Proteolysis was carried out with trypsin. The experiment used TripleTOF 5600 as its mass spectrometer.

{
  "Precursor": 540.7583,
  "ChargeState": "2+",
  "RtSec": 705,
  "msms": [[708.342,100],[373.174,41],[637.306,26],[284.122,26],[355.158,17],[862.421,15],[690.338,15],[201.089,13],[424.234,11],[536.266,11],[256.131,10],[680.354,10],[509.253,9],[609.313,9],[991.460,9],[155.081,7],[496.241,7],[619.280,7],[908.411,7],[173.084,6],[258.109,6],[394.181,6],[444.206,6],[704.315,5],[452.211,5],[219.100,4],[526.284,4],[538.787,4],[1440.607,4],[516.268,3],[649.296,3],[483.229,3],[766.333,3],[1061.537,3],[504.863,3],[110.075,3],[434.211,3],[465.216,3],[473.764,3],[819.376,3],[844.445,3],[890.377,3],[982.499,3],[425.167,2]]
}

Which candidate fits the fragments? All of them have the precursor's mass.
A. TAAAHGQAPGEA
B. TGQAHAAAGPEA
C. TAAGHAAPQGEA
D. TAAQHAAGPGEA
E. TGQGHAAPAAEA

Selected: A, TAAAHGQAPGEA. b and y ions with a match: 11 for A, 8 for B, 6 for C, 8 for D and 4 for E.

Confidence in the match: 0.99
Annotation: 155.08 b2-H2O; 201.09 y2-H2O; 219.10 y2; 258.11 y3-H2O; 355.16 y4-H2O; 373.17 y4; 394.18 int. AHGQ; 434.21 b5-H2O; 444.21 y5; 496.24 b11²⁺; 509.25 b6; 609.31 a7; 637.31 b7; 690.34 b8-H2O; 708.34 b8; 766.33 y8; 819.38 y9-H2O; 862.42 b10; 908.41 y10; 991.46 b11